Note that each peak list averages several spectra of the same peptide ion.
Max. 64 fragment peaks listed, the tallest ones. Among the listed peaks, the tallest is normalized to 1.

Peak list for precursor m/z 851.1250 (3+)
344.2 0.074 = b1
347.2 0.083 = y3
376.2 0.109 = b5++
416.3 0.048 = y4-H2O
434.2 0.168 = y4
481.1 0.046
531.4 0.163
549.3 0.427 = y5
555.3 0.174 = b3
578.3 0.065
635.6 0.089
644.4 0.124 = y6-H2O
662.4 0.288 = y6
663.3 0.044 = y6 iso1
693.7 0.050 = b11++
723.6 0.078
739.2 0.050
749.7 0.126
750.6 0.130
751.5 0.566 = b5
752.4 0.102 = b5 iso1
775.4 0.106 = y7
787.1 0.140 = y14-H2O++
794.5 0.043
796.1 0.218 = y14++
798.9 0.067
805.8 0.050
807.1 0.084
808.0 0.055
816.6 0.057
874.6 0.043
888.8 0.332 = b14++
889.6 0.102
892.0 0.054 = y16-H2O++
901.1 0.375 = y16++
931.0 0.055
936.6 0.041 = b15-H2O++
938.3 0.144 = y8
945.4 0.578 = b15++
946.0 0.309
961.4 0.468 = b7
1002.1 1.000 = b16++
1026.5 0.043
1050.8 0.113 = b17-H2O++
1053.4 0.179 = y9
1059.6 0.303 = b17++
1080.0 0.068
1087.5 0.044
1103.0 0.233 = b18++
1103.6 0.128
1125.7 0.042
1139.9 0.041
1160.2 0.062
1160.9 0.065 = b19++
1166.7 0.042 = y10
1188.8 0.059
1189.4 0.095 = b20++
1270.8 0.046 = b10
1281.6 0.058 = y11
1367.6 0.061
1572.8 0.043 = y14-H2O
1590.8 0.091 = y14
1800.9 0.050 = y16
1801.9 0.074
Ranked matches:
1. [TMT6plex]-NPNPVPIPLVDIDYLIDSDGR (near certain, 99%)
Modified residues: a TMT 6/10/11-plex tag on the N-terminus | Molecular formula: C112[13C]4H184N27[15N]O36 | Theoretical neutral mass: 2550.3533 Da | Explained intensity: 76% | Cleavages seen: 15 of 20 | Residues the ladder does not order: P2-N3, P4-V5, P6-I7, P8-V10

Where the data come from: The biological source of the sample is Zea mays. Fragmentation mode: CID. Fragment masses are of low resolution, good to about 0.5 m/z.